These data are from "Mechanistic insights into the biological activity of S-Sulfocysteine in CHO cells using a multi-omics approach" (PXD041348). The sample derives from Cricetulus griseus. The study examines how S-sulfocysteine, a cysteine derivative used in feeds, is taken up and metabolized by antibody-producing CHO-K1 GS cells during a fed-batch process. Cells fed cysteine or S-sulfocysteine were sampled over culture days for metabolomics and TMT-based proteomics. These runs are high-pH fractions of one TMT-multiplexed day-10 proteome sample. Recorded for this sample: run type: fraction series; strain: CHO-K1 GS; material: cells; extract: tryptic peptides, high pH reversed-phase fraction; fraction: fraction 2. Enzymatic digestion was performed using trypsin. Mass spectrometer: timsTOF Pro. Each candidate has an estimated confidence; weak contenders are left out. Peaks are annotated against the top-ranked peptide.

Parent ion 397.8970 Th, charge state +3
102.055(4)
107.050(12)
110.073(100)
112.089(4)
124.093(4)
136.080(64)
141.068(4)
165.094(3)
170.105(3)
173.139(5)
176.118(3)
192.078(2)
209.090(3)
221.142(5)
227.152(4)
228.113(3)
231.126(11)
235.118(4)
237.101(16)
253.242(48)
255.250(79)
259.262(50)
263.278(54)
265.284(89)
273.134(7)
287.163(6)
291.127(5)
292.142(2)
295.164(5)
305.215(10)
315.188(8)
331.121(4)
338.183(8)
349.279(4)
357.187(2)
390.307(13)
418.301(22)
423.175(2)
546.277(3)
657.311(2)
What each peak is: nothing assigned
Top hit: unassigned
Precursor neutral mass: 1190.669 Da